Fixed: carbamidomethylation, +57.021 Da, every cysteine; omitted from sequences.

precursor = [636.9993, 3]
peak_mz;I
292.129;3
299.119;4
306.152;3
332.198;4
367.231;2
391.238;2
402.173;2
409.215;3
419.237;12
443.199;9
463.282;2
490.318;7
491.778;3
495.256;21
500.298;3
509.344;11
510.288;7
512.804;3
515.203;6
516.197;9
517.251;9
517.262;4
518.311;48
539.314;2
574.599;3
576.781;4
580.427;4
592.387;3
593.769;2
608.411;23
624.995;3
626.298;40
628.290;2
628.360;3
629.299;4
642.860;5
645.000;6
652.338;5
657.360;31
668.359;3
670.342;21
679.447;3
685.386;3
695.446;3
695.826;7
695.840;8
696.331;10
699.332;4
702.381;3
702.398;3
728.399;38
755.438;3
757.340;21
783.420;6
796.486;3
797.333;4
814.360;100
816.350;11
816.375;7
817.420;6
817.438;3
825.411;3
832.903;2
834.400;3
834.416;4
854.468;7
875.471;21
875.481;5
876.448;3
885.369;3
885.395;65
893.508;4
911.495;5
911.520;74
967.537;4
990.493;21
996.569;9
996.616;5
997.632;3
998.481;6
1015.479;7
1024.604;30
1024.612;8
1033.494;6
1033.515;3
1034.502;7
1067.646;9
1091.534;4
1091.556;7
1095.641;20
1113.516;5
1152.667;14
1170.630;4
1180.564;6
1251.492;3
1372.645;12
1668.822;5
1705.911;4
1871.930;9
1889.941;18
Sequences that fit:
- KLPGLVSTDIAGMMYQGK, 99%
Modified residues: none
Elemental formula: C84H141N21O25S2
Precursor error: -4.6 ppm
Matched intensity: 48%
Bonds covered: 12 of 17
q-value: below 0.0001
Observed mass: 1907.976 Da
Order taken from the database: K1-L2, P3-L5, Q16-K18
Identified fragments: {"332.198": "y(3)", "495.256": "y(4)", "626.298": "y(5)", "757.340": "y(6)", "814.360": "y(7)", "885.395": "y(8)", "443.199": "y(8)(2+)", "998.481": "y(9)", "1113.516": "y(10)", "834.416": "y(16)(2+)", "509.344": "b(5)", "608.411": "b(6)", "695.446": "b(7)", "796.486": "b(8)", "911.520": "b(9)", "1024.604": "b(10)", "512.804": "b(10)(2+)", "1095.641": "b(11)", "1152.667": "b(12)", "797.333": "y(7)-NH3", "825.411": "y(16)-H2O(2+)", "893.508": "b(9)-H2O", "539.314": "b(11)-H2O(2+)", "996.616": "a(10)", "1067.646": "a(11)", "292.129": "internal YQ", "367.231": "internal PGLV"}

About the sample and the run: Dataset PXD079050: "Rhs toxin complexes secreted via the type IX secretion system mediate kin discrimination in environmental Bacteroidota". The specimen is from Chryseobacterium nematophagum. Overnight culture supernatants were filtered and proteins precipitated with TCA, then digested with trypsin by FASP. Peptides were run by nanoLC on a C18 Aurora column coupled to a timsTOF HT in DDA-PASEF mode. Sample details: material: culture supernatant (secreted proteins); genotype: wild type; time: overnight culture; extract: TCA precipitation. Protein cleavage by trypsin. The mass spectrometer was timsTOF HT.